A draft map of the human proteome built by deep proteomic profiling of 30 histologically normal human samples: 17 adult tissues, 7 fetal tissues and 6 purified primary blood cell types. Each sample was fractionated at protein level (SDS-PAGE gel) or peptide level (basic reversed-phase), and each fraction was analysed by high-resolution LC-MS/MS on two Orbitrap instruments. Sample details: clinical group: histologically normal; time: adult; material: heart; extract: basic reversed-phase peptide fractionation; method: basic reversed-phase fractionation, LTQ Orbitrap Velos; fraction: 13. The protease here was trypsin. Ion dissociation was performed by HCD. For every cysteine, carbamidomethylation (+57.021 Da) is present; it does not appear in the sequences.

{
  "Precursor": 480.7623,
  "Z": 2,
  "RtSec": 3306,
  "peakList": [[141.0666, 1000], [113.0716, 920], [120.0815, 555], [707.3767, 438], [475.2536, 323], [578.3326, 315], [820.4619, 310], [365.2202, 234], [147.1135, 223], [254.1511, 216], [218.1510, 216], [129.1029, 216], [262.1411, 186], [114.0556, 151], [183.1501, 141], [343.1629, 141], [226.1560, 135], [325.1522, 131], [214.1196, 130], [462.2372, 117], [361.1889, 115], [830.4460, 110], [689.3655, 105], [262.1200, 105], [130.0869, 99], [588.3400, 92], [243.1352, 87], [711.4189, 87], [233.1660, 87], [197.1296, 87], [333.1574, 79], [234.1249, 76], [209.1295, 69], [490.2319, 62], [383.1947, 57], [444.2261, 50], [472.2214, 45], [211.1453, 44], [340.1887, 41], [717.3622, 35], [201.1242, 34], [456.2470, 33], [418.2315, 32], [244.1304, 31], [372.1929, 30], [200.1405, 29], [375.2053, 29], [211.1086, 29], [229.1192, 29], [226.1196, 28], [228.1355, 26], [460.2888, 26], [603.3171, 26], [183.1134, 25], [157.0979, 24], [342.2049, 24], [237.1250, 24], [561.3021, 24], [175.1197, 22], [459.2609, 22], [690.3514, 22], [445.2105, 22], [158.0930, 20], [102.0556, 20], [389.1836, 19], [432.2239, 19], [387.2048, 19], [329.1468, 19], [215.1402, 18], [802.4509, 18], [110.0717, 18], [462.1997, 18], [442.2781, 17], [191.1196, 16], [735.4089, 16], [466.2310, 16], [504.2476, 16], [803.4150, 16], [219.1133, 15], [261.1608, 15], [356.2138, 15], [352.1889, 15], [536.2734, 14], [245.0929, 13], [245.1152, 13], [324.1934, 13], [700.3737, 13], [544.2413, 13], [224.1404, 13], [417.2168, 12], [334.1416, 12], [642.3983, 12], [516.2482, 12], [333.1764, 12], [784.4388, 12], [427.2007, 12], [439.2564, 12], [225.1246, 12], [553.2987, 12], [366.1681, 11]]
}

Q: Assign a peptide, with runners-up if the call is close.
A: [Carbamyl]-PLEVNFAK [almost certain]

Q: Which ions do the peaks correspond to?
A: 147.1135 y1; 218.1510 y2; 365.2202 y3; 578.3326 y5; 707.3767 y6; 820.4619 y7; 141.0666 b1; 254.1511 b2; 383.1947 b3; 129.1029 y1-H2O; 130.0869 y1-NH3; 200.1405 y2-H2O; 201.1242 y2-NH3; 462.2372 y4-NH3; 561.3021 y5-NH3; 689.3655 y6-H2O; 690.3514 y6-NH3; 802.4509 y7-H2O; 113.0716 a1; 226.1560 a2; 191.1196 internal FA-CO; 211.1086 internal EV-H2O; 214.1196 internal VN; 215.1402 internal LE-CO; 219.1133 internal FA; 225.1246 internal LE-H2O; 229.1192 internal EV; 234.1249 internal NF-CO; 243.1352 internal LE; 262.1200 internal NF; 324.1934 internal LEV-H2O; 325.1522 internal EVN-H2O; 333.1574 internal NFA; 342.2049 internal LEV; 343.1629 internal EVN; 361.1889 internal VNF; 432.2239 internal VNFA; 456.2470 internal LEVN; 490.2319 internal EVNF; 102.0556 Imm-E; 120.0815 Imm-F

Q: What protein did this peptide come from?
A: Laminin subunit alpha-2 (LAMA2, P24043), residues 3100 to 3107.